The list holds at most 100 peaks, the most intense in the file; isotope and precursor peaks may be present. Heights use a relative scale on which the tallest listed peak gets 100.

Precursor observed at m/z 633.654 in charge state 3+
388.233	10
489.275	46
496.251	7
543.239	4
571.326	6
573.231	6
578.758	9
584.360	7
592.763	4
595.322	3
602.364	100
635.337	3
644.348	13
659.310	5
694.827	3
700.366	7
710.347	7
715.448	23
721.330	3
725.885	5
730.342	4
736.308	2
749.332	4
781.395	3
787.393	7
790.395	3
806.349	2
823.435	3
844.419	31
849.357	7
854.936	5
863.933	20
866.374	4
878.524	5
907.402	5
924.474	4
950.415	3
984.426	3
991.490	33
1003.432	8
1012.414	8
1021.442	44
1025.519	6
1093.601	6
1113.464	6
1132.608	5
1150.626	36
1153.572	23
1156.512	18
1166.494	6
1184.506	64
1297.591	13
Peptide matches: {"ATFEYHGTNYILTVNR": "99%"}
PTMs: none
Calculated monoisotopic mass: 1897.9323 Da
Matched intensity: 70%
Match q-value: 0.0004
Order taken from the database: A1-T2, V14-R16
Labelled peaks: 602.364 y5, 1184.506 b10, 489.275 y4, 1021.442 b9, 1150.626 y10, 715.448 y6, 863.933 y14^2, 1156.512 a10, 644.348 y11^2, 1297.591 b11, 388.233 y3, 1003.432 b9-H2O, 584.360 y5-H2O, 1166.494 b10-H2O, 1093.601 y9, 907.402 b8, 725.885 y12^2, 854.936 y14-H2O^2, 878.524 y7, 1132.608 y10-H2O, 592.763 b10^2, 749.332 b6, 790.395 y13^2, 781.395 y13-H2O^2, 721.330 a6, 635.337 y11-H2O^2, 806.349 b7

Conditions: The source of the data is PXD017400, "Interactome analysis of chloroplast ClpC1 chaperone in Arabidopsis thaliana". Taxonomy: Arabidopsis thaliana. Strep-Tactin XT affinity purification, SDS-PAGE, 6 gel slices per lane, in-gel trypsin digestion, nanoLC C18 100 min gradient, Q Exactive data-dependent MS/MS. Sample details: material: rosette leaf, StrepTactin affinity eluate. The digest was prepared with trypsin. Which instrument? Q Exactive.